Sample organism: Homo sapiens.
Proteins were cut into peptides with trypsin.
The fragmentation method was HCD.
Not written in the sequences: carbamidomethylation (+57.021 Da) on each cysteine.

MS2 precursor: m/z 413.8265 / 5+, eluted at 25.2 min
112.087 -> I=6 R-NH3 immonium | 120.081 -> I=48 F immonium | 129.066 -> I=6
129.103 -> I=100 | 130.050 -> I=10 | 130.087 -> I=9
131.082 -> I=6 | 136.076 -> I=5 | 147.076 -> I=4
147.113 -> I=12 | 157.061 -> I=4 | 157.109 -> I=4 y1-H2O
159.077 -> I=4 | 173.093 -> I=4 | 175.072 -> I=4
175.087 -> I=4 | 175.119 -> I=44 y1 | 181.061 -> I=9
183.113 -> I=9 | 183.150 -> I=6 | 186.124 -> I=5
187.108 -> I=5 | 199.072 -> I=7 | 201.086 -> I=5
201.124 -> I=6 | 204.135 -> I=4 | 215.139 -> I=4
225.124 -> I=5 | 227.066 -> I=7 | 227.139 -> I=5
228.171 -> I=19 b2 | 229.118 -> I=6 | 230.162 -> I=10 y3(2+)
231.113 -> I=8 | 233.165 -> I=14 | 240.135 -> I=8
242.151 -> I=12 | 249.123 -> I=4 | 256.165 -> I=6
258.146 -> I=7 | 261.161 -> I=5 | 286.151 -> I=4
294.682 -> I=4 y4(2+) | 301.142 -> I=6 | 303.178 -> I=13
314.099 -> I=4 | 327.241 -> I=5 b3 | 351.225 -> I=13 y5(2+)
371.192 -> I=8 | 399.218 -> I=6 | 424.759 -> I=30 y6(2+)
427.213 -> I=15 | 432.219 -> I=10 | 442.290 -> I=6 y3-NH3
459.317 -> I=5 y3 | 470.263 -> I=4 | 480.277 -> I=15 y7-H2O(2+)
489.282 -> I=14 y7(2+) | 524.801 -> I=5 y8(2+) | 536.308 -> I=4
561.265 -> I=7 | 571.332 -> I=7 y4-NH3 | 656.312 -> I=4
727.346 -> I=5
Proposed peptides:
- VKVGKEDSSSAEFLEKRR [0.99]
Modified residues: none; Theoretical neutral mass: 2064.0964 Da; Bonds covered: 9 of 17; Protein match: Sorting nexin-1 (SNX1, Q13596); Position in protein: 222-239; Species: Homo sapiens; Measured neutral mass: 2064.096 Da; Residues the ladder does not order: V1-K2, G4-S10, K16-R17